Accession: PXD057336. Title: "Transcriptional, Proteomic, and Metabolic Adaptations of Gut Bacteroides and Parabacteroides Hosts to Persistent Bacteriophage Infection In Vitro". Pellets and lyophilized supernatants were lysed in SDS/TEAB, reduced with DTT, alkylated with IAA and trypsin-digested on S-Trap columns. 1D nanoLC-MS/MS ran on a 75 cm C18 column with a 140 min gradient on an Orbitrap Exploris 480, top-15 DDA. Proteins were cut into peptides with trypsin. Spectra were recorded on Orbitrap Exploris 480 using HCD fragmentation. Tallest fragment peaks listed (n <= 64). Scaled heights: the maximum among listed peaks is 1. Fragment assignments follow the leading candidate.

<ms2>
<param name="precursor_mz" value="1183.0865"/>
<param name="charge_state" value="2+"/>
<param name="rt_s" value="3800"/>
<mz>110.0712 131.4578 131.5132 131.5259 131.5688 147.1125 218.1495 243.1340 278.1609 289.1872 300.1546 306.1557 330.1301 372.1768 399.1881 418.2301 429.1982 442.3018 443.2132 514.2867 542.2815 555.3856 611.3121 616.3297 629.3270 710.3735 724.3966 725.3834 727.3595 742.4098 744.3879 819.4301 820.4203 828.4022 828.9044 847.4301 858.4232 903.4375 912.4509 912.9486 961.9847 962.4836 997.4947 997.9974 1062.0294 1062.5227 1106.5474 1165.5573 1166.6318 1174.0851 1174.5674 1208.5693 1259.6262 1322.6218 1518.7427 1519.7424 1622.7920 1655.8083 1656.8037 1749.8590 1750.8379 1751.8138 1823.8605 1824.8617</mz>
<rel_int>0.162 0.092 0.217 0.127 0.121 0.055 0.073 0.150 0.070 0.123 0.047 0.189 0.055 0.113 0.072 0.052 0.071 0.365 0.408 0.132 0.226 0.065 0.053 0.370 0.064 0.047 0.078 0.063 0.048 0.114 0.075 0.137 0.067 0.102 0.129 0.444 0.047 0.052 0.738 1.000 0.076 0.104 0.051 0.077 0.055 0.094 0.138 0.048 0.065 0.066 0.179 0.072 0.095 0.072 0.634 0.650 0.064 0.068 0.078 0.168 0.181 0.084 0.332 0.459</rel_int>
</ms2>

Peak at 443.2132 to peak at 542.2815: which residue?
With a residue mass of 99.0684, valine (V) matches the gap of 99.0683.

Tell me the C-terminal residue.
Lysine, i.e. K.

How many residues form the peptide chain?
Residues: 22.

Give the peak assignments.
147.1125 [y1 +K], 218.1495 [y2 +A], 289.1872 [y3 +A], 418.2301 [y4 +E], 616.3297 [y6 +PT], 744.3879 [y7 +Q], 858.4232 [y8 +N], 1106.5474 [y10 +FT], 1322.6218 [y12 +TD], 1518.7427 [y14 +PV], 1655.8083 [y15 +H], 828.4022 [y15²⁺], 912.4509 [y17²⁺ +PA], 961.9847 [y18²⁺ +V], 997.4947 [y19²⁺ +A], 1062.0294 [y20²⁺ +E], 243.1340 [b2 +LE], 372.1768 [b3 +E], 443.2132 [b4 +A], 542.2815 [b5 +V], 710.3735 [b7 +PA], 847.4301 [b8 +H], 1259.6262 [b12], 1749.8590 [b16], 727.3595 [y7-NH3], 903.4375 [y17-H2O²⁺], 514.2867 [a5], 819.4301 [a8], 1174.0851 [precursor-H2O²⁺], 1174.5674 [precursor-NH3²⁺], 300.1546 [int. EAV], 306.1557 [int. PAH], 330.1301 [int. EEA], 399.1881 [int. PTEA], 429.1982 [int. EEAV], 110.0712 [immonium H], 828.9044 [y15²⁺ iso1], 912.9486 [y17²⁺ iso1], 962.4836 [y18²⁺ iso1], 997.9974 [y19²⁺ iso1], 1062.5227 [y20²⁺ iso1], 1519.7424 [y14 iso1], 1656.8037 [y15 iso1]

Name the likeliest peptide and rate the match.
LEEAVPAHPVTDFTNQPTEAAK (prob. 0.99)

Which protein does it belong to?
Cell surface protein (BILFYP9_03248, A0A6N2WDJ3, Bacteroides intestinalis), residues 829 to 850; number of other genes with the same peptide: 6.

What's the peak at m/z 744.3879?
Identity of m/z 744.3879: y7 - the last 7 residues (QPTEAAK), charge 1+.